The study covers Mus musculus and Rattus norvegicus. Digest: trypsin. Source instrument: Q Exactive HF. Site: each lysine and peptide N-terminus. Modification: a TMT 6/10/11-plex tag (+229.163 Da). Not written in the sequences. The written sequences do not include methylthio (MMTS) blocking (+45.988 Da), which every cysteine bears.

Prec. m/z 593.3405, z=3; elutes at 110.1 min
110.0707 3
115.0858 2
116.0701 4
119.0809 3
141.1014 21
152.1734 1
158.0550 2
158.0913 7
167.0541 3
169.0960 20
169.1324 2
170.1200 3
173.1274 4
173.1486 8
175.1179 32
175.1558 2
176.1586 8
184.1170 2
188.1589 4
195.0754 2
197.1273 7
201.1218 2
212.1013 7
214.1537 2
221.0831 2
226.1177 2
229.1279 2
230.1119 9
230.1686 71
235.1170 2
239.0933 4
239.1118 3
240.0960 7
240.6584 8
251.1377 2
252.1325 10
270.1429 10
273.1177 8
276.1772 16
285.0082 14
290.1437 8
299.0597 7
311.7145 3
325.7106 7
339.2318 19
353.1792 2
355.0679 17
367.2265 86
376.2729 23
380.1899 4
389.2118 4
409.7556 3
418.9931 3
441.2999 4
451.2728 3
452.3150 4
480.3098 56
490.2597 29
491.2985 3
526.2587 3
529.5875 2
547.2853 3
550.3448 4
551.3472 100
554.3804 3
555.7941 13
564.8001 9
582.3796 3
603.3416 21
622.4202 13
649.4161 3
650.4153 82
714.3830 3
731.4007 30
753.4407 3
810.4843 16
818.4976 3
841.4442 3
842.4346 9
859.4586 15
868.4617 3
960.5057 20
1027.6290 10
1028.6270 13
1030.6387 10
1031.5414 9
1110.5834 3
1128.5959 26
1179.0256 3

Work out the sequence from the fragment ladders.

The precursor ion at m/z 593.3405 carries charge 3+, so its neutral mass is 1777.000 Da.

y series from the C-terminal end, starting value H2O + H+ (19.018):
y1 175.1179: +156.1001 = R
y2 290.1437: +115.0258 = D
y3 389.2118: +99.0681 = V
y4 490.2597: +101.0479 = T
y5 603.3416: +113.0819 = L/I
y6 731.4007: +128.0591 = Q
y7 859.4586: +128.0579 = Q
y8 960.5057: +101.0471 = T
y9 1031.5414: +71.0357 = A
y10 1128.5959: +97.0545 = P
From the last y ion up to MH+: 649.41 = unidentified residues

b series, N-terminal residue first, counted from a proton (1.007):
b1 367.2265: +366.2192 = H with the terminal +229.16
b2 480.3098: +113.0833 = L/I
b3 551.3472: +71.0374 = A
b4 650.4153: +99.0681 = V
b6 818.4976: +168.0823 = a gap that may be A + P (this step gives no order)

The spectrum is assigned to HLAVPATQQLTVDR, calculated mass 1777.005 Da. The masses do not tell L from I, so that choice is not read from the ladders.

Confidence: firm
Fragment annotation: 175.1179 is y1, 290.1437 is y2, 389.2118 is y3, 490.2597 is y4, 603.3416 is y5, 731.4007 is y6, 859.4586 is y7, 960.5057 is y8, 1031.5414 is y9, 1128.5959 is y10, 564.8001 is y10(2+), 367.2265 is b1, 184.1170 is b1(2+), 480.3098 is b2, 240.6584 is b2(2+), 551.3472 is b3, 276.1772 is b3(2+), 650.4153 is b4, 325.7106 is b4(2+), 818.4976 is b6, 409.7556 is b6(2+), 158.0913 is y1-NH3, 273.1177 is y2-NH3, 841.4442 is y7-H2O, 842.4346 is y7-NH3, 1110.5834 is y10-H2O, 555.7941 is y10-H2O(2+), 451.2728 is b7-H2O(2+), 339.2318 is a1, 452.3150 is a2, 622.4202 is a4, 141.1014 is internal-PA-CO, 169.0960 is internal-PA, 169.1324 is internal-VP-CO, 173.1274 is internal-TV-CO, 197.1273 is internal-VP, 201.1218 is internal-TV, 212.1013 is internal-TQ-H2O, 230.1119 is internal-TQ, 252.1325 is internal-PAT-H2O, 270.1429 is internal-PAT, 526.2587 is internal-PATQQ, 110.0707 is Imm-H, 230.1686 is tag ion